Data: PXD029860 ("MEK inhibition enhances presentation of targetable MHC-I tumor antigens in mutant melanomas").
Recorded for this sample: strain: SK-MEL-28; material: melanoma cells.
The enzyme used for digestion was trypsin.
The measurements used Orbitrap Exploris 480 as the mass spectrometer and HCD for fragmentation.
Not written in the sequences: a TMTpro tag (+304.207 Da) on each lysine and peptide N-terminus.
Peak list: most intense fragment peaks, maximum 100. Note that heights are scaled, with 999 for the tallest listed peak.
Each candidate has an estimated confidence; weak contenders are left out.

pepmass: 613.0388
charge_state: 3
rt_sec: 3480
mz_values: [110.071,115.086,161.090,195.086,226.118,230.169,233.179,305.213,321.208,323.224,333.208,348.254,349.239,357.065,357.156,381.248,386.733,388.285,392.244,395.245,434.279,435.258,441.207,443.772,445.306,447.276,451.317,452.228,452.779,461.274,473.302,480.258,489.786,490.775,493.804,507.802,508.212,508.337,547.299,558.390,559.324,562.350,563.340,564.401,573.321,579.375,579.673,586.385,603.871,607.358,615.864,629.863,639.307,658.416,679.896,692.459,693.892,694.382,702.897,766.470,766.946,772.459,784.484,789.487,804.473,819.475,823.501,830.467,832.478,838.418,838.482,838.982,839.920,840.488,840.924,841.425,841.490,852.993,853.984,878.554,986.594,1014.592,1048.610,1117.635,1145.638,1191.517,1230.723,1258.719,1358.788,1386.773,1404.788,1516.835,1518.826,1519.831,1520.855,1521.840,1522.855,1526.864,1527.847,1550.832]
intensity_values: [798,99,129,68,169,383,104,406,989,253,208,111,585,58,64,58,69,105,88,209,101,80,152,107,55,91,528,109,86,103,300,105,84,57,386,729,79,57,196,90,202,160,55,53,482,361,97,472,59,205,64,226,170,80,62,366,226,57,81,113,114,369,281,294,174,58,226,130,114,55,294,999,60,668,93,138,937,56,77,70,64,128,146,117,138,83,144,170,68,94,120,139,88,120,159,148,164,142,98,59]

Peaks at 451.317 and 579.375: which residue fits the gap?
Measured gap 128.058 versus residue mass 128.059: a match to glutamine (Q).

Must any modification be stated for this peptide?
No, none.

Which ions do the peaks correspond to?
451.317 -> y1+; 579.375 -> y2+; 692.459 -> y3+; 823.501 -> y4+; 1048.610 -> y6+; 789.487 -> b4+; 395.245 -> b4++; 443.772 -> b5++; 1014.592 -> b6+; 507.802 -> b6++; 1145.638 -> b7+; 573.321 -> b7++; 1258.719 -> b8+; 629.863 -> b8++; 1386.773 -> b9+; 693.892 -> b9++; 562.350 -> y2-NH3+; 658.416 -> b3-NH3+; 772.459 -> b4-NH3+; 386.733 -> b4-NH3++; 435.258 -> b5-NH3++; 1117.635 -> a7+; 1230.723 -> a8+; 1358.788 -> a9+; 607.358 -> precursor-NH3+++; 357.156 -> internal PQM; 305.213 -> tag ion

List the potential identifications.
RTLNPQMLQK
Estimated confidence: near certain
Runners-up: none in contention

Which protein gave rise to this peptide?
Protein SDA1 homolog (SDAD1, Q9NVU7), residues 440 to 449.

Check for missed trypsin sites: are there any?
1; cleavage was missed after R1.